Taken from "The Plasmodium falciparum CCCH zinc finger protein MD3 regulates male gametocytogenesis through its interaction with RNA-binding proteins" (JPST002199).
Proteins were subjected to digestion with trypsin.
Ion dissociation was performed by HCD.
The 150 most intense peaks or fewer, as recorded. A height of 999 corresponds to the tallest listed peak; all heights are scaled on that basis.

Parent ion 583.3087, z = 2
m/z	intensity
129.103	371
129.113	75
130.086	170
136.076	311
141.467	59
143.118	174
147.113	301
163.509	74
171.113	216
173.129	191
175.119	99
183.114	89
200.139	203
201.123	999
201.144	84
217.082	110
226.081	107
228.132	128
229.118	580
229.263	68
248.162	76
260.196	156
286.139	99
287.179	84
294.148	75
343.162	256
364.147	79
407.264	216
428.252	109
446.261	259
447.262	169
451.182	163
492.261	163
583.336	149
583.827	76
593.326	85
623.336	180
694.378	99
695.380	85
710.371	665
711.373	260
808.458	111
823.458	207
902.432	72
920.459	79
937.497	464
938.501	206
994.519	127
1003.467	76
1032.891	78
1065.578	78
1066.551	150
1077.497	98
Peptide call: VENISSEFIK 99%
Molecular formula: C52H84N12O18
Matched intensity: 62%
Backbone bonds with an ion: 8 of 9
Precursor neutral mass: 1164.603 Da
Labelled peaks:
m/z 129.10: y(1)-H2O
m/z 130.09: y(1)-NH3
m/z 147.11: y(1)
m/z 200.14: int NI-CO
m/z 201.12: a(2)
m/z 217.08: int SE
m/z 228.13: int NI
m/z 229.12: b(2)
m/z 260.20: y(2)
m/z 343.16: b(3)
m/z 364.15: int SEF
m/z 407.26: y(3)
m/z 451.18: int SSEF
m/z 623.34: y(5)
m/z 710.37: y(6)
m/z 711.37: y(6)+i
m/z 823.46: y(7)
m/z 920.46: y(8)-NH3
m/z 937.50: y(8)
m/z 938.50: y(8)+i
m/z 1066.55: y(9)